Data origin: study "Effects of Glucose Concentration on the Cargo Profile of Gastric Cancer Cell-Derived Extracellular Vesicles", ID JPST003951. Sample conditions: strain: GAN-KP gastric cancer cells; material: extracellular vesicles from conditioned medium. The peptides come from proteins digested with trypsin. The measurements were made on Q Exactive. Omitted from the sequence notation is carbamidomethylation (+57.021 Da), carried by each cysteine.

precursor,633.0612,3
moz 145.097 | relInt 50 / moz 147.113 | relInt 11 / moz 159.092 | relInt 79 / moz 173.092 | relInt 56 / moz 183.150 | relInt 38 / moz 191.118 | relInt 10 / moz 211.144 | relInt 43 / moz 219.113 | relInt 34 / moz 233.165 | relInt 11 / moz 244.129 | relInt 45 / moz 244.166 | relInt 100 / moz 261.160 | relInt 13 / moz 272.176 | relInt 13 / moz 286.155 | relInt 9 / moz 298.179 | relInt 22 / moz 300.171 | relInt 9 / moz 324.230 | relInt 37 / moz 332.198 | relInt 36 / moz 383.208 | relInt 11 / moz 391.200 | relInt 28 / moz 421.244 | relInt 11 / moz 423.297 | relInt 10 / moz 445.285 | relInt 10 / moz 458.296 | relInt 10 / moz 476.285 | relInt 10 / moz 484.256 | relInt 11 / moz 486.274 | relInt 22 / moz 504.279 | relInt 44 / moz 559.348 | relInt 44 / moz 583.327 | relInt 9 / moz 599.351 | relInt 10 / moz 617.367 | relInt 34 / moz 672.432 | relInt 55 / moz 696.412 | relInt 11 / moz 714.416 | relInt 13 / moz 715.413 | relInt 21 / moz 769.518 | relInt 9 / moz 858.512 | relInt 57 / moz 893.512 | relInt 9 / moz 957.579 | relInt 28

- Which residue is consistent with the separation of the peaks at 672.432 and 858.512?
  The residue mass of tryptophan (W) is 186.079, which matches the gap of 186.080.

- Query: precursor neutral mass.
  Take the m/z, subtract 1.00728, multiply what remains by 3, and you get 1896.162 Da.

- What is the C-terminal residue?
  The residue is lysine (K).

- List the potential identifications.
  TAAFLIPLLVWITTLPK, 99%

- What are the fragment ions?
  145.097: a2
147.113: y1
159.092: immonium W
173.092: b2
183.150: internal-IP-CO
191.118: internal-AF-CO
211.144: internal-IP
219.113: internal-AF
233.165: internal-FL-CO
244.129: b3
244.166: y2
261.160: internal-FL
272.176: internal-WI-CO
286.155: internal-VW
300.171: internal-WI
324.230: internal-LIP
332.198: internal-AFL
391.200: b4
421.244: y7-NH3 2+
423.297: internal-PLLV
458.296: y4
476.285: a5
486.274: b5-H2O
504.279: b5
559.348: y5
599.351: b6-H2O
617.367: b6
672.432: y6
696.412: b7-H2O
714.416: b7
858.512: y7
957.579: y8